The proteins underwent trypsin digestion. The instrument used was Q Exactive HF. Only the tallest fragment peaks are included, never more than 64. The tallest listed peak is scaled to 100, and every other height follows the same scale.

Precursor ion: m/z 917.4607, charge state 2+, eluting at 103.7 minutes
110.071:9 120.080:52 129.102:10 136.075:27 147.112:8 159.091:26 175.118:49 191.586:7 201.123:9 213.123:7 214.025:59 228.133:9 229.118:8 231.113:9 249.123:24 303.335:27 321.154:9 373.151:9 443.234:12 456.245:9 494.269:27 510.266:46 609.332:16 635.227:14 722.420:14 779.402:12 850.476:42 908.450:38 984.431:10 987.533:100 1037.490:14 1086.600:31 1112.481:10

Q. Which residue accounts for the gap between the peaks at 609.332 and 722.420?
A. The interval measures 113.088 and matches leucine or isoleucine (L/I), residue mass 113.084.

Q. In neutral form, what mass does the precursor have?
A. The value is 1832.907 Da, the product of (m/z − 1.00728) and 2.

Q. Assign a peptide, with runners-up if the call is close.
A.
#1 EFNEDLVHQLVTAYR (99%)

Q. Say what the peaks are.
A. 110.071 [immonium H] | 120.080 [immonium F] | 136.075 [immonium Y] | 175.118 [y(1)] | 201.123 [internal-VT] | 229.118 [internal-DL] | 249.123 [a(2)] | 321.154 [y(2)-NH3] | 373.151 [b(3)-H2O] | 494.269 [y(8)++] | 510.266 [y(4)] | 609.332 [y(5)] | 635.227 [b(5)] | 722.420 [y(6)] | 779.402 [y(13)++] | 850.476 [y(7)] | 908.450 [p-H2O++] | 984.431 [b(8)] | 987.533 [y(8)] | 1086.600 [y(9)]

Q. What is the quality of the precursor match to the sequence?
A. The calculated m/z is 917.4601, so the error is +0.6 ppm.

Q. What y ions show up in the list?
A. y1, y4, y5, y6, y7, y8, y9 and y13.

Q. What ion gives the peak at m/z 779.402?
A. m/z 779.402: y(13)++, the last 13 residues (NEDLVHQLVTAYR), charge 2+.

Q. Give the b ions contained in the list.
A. b5 and b8.